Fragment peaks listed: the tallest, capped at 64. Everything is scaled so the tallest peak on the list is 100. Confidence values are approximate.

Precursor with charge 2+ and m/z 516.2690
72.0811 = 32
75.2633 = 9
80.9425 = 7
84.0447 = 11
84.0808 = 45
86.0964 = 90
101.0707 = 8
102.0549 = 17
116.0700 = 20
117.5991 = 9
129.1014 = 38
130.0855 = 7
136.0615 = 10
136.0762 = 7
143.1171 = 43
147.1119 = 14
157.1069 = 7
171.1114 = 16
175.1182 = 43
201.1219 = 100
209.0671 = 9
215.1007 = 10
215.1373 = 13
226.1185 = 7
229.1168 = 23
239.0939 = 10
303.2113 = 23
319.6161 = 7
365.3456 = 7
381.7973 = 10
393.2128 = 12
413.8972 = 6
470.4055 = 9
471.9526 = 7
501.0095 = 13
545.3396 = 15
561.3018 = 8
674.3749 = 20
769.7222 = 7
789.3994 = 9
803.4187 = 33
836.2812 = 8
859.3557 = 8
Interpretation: DLEELEKR
Posterior probability: 98%
Mods: none
Formula: C43H74N12O17
Theoretical neutral mass: 1030.5295 Da
Precursor mass error: -5.9 ppm
Explained intensity: 54%
Backbone bonds with an ion: 5 of 7
Source protein: Heat shock protein, Hsp20 family (NITMOv2_3932, A0A0K2GI74)
Measured neutral mass: 1030.523 Da
Stretches of unproven order: D1-L2, L5-E6
Labelled peaks: immonium E-H2O 84.0447 | immonium K-NH3 84.0808 | immonium L/I 86.0964 | immonium E 102.0549 | y1-H2O 157.1069 | y1 175.1182 | a2 201.1219 | b2 229.1168 | y2 303.2113 | y6-H2O++ 393.2128 | y4 545.3396 | y5 674.3749 | y6 803.4187

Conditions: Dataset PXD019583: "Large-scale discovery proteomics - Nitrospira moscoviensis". Organism: Nitrospira moscoviensis. Experimental condition: run type: fraction series; strain: M-1; genome: NZ_CP011801.1; material: cells; medium: NOB mineral salts medium with nitrite; setting: membrane bioreactor, steady state; extract: soluble protein fraction, high pH reversed-phase fractionated; fraction: high pH fraction 1. Digestion: trypsin. Instrument = Q Exactive.